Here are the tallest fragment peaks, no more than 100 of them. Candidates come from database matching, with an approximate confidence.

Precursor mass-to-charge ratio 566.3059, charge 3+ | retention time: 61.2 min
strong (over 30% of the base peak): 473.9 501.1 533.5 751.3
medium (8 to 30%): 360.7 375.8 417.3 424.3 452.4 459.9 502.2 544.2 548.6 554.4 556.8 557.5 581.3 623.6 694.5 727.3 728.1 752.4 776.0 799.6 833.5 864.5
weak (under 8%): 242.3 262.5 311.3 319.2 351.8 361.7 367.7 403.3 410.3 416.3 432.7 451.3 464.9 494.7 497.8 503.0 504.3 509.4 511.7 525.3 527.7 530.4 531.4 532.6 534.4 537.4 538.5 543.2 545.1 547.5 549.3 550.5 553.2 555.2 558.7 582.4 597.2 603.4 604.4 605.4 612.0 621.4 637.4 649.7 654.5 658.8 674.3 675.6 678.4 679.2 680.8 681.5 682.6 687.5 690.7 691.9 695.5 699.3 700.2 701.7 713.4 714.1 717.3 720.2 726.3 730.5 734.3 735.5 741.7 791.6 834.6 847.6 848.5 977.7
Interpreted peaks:
| m/z | ion |
|---|---|
| 452.4 | y4 |
| 581.3 | y5 +E |
| 864.5 | y8 +IGL |
| 977.7 | y9 +L |
| 501.1 | y13+++ |
| 799.6 | y14++ +P |
| 533.5 | y14+++ |
| 605.4 | b5 |
| 360.7 | b6++ +D |
| 833.5 | b7 +L |
| 417.3 | b7++ |
| 473.9 | b8++ +I |
| 623.6 | b11++ +GLE |
| 776.0 | b14++ +AAY |
| 694.5 | y6 or b13++ |
| 751.3 | y13++ or y7 |
| 582.4 | y5 isotope |
| 834.6 | b7 isotope |
Best candidate: VPHRDDLIGLEAAYK (confidence 99%)
Intensity explained: 50%
Bonds covered: 9 of 14
Protein match: UDP-N-acetylmuramoyl-L-alanyl-D-glutamate--L-lysine ligase (murE, P65479)
Species: Staphylococcus aureus

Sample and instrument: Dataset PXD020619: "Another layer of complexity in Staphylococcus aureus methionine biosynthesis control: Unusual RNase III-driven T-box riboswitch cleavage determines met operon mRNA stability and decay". The sample was sourced from Staphylococcus aureus subsp. aureus str. Newman. Conditions of this sample: strain: Newman; material: cells; medium: chemically defined medium without methionine; treatment: methionine addition after methionine deprivation; dose: 10 mM methionine; time: 60 min after methionine addition; method: Orbitrap Elite, label-free. The enzyme used for digestion was trypsin. Fragmentation was carried out by CID. Fragments were measured at unit resolution, so match them within 0.5 m/z.